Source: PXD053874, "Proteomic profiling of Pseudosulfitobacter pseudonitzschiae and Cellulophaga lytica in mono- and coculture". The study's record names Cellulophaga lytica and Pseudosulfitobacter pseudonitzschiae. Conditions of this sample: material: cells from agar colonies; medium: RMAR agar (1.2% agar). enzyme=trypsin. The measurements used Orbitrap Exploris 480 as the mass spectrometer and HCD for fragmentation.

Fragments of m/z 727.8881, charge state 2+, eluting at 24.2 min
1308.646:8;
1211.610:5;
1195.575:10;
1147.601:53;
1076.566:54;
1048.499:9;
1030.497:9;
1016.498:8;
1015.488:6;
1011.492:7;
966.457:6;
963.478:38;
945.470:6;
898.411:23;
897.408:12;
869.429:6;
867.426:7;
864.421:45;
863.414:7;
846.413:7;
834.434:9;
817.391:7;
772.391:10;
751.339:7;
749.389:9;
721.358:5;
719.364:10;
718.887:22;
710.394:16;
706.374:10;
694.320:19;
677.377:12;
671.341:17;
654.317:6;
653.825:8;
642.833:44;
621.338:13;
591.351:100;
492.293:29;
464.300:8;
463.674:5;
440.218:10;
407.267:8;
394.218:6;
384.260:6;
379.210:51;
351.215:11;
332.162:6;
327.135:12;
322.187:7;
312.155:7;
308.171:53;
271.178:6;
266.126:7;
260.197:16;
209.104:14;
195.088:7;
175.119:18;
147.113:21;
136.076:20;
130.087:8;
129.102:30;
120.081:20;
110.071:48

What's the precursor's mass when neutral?
Neutral mass: 1453.762 Da; formula: (m/z − 1.00728) × 2.

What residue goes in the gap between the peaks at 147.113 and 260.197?
Here the gap is 113.084, a match for leucine or isoleucine (L/I) with its residue mass of 113.084.

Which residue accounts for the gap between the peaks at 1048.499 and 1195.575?
They sit 147.076 apart, and that matches phenylalanine (F) (residue mass 147.068).

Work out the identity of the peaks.
147.113: y1, 260.197: y2, 407.267: y3, 591.351: y5, 706.374: y6, 834.434: y7, 963.478: y8, 1076.566: y9, 1147.601: y10, 642.833: y11^2, 671.341: y12^2, 308.171: b3, 379.210: b4, 492.293: b5, 621.338: b6, 749.389: b7, 864.421: b8, 1048.499: b10, 1195.575: b11, 1308.646: b12, 129.102: y1-18, 130.087: y1-17, 945.470: y8-18, 846.413: b8-18, 1030.497: b10-18, 351.215: a4, 464.300: a5, 718.887: precursor-18^2, 195.088: internal GH, 209.104: internal HA, 266.126: internal GHA, 322.187: internal HAI, 332.162: internal PSF, 110.071: imm(H), 120.081: imm(F)

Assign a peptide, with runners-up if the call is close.
LGHAIEQDPSFLK 0.99